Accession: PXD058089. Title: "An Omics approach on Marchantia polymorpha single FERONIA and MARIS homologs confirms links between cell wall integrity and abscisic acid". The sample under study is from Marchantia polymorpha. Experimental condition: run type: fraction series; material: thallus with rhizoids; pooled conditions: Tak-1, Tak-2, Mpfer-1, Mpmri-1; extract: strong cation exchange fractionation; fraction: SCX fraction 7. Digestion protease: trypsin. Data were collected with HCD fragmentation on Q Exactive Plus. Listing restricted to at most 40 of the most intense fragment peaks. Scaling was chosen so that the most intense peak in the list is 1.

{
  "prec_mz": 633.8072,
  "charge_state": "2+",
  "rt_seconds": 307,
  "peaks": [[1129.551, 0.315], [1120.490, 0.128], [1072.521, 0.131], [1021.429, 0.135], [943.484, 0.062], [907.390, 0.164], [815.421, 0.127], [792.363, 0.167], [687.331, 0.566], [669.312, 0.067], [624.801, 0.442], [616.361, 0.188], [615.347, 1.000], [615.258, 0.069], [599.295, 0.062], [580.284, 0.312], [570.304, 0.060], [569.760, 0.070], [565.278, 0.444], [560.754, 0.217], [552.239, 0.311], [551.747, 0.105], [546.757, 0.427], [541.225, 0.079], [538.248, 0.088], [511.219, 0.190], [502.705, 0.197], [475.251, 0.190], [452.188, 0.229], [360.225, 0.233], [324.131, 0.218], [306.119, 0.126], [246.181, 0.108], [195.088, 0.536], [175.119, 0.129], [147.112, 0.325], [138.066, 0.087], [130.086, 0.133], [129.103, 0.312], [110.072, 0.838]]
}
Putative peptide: HGEQKPDDNVK (99%)
Monoisotopic mass: 1265.6000 Da | Bond coverage: 9 of 10 | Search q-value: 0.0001 | Protein: Uncharacterized protein (AXG93_163s1270, A0A176VCA7) | Organism: Marchantia polymorpha | Residues the ladder does not order: P6-D7
Assignments:
- 147.112: y1+
- 246.181: y2+
- 360.225: y3+
- 475.251: y4+
- 687.331: y6+
- 815.421: y7+
- 943.484: y8+
- 1072.521: y9+
- 1129.551: y10+
- 565.278: y10++
- 195.088: b2+
- 324.131: b3+
- 452.188: b4+
- 580.284: b5+
- 792.363: b7+
- 907.390: b8+
- 1021.429: b9+
- 511.219: b9++
- 560.754: b10++
- 129.103: y1-H2O+
- 130.086: y1-NH3+
- 306.119: b3-H2O+
- 502.705: b9-NH3++
- 551.747: b10-H2O++
- 552.239: b10-NH3++
- 624.801: prec-H2O++
- 541.225: PDDNV internal
- 110.072: imm(H)